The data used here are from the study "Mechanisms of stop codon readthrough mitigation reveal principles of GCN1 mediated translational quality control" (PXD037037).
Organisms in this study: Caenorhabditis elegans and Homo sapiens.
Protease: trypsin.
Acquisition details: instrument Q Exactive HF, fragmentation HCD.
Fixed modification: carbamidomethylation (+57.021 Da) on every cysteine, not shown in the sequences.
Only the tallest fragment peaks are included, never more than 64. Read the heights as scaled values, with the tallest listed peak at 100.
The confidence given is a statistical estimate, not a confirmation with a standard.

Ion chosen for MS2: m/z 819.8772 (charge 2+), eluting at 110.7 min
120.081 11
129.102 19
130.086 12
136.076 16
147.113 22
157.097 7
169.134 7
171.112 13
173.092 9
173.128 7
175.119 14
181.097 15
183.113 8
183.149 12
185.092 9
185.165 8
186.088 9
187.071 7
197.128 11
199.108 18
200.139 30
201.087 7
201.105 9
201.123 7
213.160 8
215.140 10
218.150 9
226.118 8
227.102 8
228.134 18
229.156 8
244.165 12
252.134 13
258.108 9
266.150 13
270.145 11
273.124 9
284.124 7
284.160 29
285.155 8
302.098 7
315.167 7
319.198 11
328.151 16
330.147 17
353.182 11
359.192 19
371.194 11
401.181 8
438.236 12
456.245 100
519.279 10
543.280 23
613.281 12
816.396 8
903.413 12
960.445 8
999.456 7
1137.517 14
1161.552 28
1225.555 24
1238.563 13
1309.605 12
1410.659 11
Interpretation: MPTATSFSSWSPPDK [almost certain, 99%]
Modified residues: none
Chemical formula: C73H107N17O24S
Mass error: +0.2 ppm
Explained intensity: 41%
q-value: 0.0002
Protein match: Aggrecan core protein (CELE_T23E7.2, H2KZS2)
Location: 624-638
Order not shown by the fragments: M1-P2, S6-F7, S9-W10, P13-D14
Peak assignments:
imm F 120.08
y1-H2O 129.10
y1-NH3 130.09
y1 147.11
a2 201.11
internal PTA-H2O 252.13
internal PTA 270.15
b3 330.15
y3 359.19
internal PTAT 371.19
b4 401.18
y4-H2O 438.24
y4 456.25
y5 543.28
y7 816.40
y8 903.41
y10 1137.52
y11 1238.56
y12 1309.61
y13 1410.66